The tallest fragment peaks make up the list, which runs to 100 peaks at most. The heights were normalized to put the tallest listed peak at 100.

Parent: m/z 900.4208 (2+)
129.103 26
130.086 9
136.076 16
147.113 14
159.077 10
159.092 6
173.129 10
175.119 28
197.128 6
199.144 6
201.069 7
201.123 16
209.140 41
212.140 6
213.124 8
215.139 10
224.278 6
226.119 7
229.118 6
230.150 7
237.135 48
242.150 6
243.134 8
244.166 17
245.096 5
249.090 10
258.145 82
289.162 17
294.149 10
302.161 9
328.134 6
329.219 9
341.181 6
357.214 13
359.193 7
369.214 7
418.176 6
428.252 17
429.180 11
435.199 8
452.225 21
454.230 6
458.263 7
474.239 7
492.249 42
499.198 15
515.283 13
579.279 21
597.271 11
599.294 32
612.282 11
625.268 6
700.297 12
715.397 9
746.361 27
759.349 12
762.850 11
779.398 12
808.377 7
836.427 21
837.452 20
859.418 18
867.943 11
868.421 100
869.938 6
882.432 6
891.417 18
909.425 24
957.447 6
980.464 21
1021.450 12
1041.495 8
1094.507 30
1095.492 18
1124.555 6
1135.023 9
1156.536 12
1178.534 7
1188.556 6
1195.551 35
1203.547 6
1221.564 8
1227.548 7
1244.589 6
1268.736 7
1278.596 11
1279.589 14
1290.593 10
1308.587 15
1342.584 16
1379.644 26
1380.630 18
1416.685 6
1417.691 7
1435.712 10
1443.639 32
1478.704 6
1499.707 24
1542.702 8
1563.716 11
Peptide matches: {"HVM(ox)DLFFDSISPTM(ox)K": "very high, 99%"}
Intensity explained: 39%; Backbone bonds with an ion: 10 of 14; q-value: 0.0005; Residues the ladder does not order: H1-V2, F7-D8, S9-I10, P12-T13
Fragment matches: 129.103 [y1-H2O], 130.086 [y1-NH3], 147.113 [y1], 209.140 [a2], 230.150 [y2-CH4SO], 237.135 [b2], 294.149 [y2], 428.252 [y4-CH4SO], 435.199 [b4-CH4SO], 474.239 [y4-H2O], 492.249 [y4], 499.198 [b4], 515.283 [y5-CH4SO], 579.279 [y5], 612.282 [b5], 715.397 [y7-CH4SO], 759.349 [b6], 779.398 [y7], 868.421 [precursor-CH4SO++], 891.417 [precursor-H2O++], 957.447 [b8-CH4SO], 1021.450 [b8], 1041.495 [y9], 1188.556 [y10], 1203.547 [b10-H2O], 1221.564 [b10], 1244.589 [b11-CH4SO], 1290.593 [b11-H2O], 1308.587 [b11], 1416.685 [y12], 1417.691 [y12 iso1], 1499.707 [y13-CH4SO], 1563.716 [y13]

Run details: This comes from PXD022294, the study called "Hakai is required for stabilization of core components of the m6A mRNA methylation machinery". The biological source of the sample is Drosophila melanogaster. Experimental condition: strain: S2R+; material: cells; genotype: control knockdown (lacZ dsRNA). Proteins were proteolysed with trypsin. Mass spectrometer Q Exactive Plus, fragmentation HCD.